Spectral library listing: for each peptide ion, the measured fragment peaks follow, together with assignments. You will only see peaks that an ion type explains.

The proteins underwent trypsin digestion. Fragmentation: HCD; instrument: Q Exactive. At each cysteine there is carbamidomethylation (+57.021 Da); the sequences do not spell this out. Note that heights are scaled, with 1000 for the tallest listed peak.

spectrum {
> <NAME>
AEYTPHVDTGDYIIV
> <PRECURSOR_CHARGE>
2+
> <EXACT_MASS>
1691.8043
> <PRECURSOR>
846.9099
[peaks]
• [201.087]=216 "b2"
• [231.171]=409 "y2"
• [334.189]=52 "internal-PHV"
• [699.311]=181 "b6"
• [770.387]=64 "a7"
• [798.385]=277 "b7"
• [913.404]=146 "b8"
• [1168.500]=72 "b11-H2O"
• [1186.505]=1000 "b11"
• [1321.568]=179 "a12"
• [1331.565]=70 "b12-H2O"
• [1349.568]=475 "b12"
• [1462.644]=150 "b13"
}
Confidence in the match: 0.99

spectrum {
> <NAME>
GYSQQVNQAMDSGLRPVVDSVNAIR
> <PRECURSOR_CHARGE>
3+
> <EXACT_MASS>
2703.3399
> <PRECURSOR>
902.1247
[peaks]
• [193.097]=406 "a2"
• [198.088]=38 "internal-SQ-H2O"
• [200.140]=50 "internal-QV-CO"
• [214.118]=28 "internal-VN"
• [216.098]=281 "internal-SQ"
• [221.093]=205 "b2"
• [228.135]=50 "internal-QV"
• [243.110]=57 "internal-NQ"
• [257.125]=60 "internal-QQ"
• [288.207]=46 "y2"
• [290.116]=35 "b3-H2O"
• [308.125]=47 "b3"
• [344.160]=143 "internal-SQQ"
• [372.190]=41 "internal-SVNA"
• [418.173]=86 "b4-H2O"
• [436.185]=41 "b4"
• [473.284]=38 "y4"
• [613.360]=48 "y11++"
• [659.385]=767 "y6"
• [698.411]=54 "y13++"
• [741.924]=962 "y14++"
• [774.416]=60 "y7"
• [799.438]=168 "y15++"
• [864.961]=316 "y16++"
• [900.476]=387 "y17++"
• [955.996]=133 "y18-NH3++"
• [956.492]=172 "y18-NH3++ M+1"
• [964.502]=151 "y18++"
• [965.009]=213 "y18++ M+1"
• [1013.020]=117 "y19-NH3++"
• [1021.526]=1000 "y19++"
• [1069.603]=401 "y10"
• [1071.064]=621 "y20++"
• [1126.585]=201 "y21-NH3++"
• [1135.090]=224 "y21++"
}
Confidence in the match: 0.99

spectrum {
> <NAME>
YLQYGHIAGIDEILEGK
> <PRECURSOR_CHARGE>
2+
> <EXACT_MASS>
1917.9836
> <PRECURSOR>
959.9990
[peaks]
• [186.125]=102 "y2-H2O"
• [187.107]=73 "y2-NH3"
• [195.088]=244 "internal-GH"
• [199.181]=49 "internal-IL-CO"
• [204.134]=1000 "y2"
• [215.139]=75 "internal-EI-CO"
• [227.176]=83 "internal-IL"
• [242.150]=132 "internal-LQ"
• [243.134]=123 "internal-EI"
• [245.077]=253 "internal-DE"
• [249.160]=681 "a2"
• [251.150]=70 "internal-HI"
• [277.155]=291 "b2"
• [308.173]=123 "internal-GHI"
• [315.169]=745 "y3-H2O"
• [333.177]=454 "y3"
• [405.214]=350 "b3"
• [446.260]=607 "y4"
• [471.239]=82 "internal-YGHI"
• [607.309]=260 "b11-H2O++"
• [734.362]=406 "a6"
• [762.358]=729 "b6"
• [847.443]=257 "a7"
• [849.435]=127 "b15-H2O++"
• [857.443]=449 "b7-H2O"
• [875.444]=483 "b7"
• [946.481]=138 "b8"
• [973.517]=283 "y9"
• [1044.565]=464 "y10"
• [1116.588]=131 "b10"
• [1231.620]=275 "b11"
• [1360.646]=506 "b12"
}
Confidence in the match: 0.99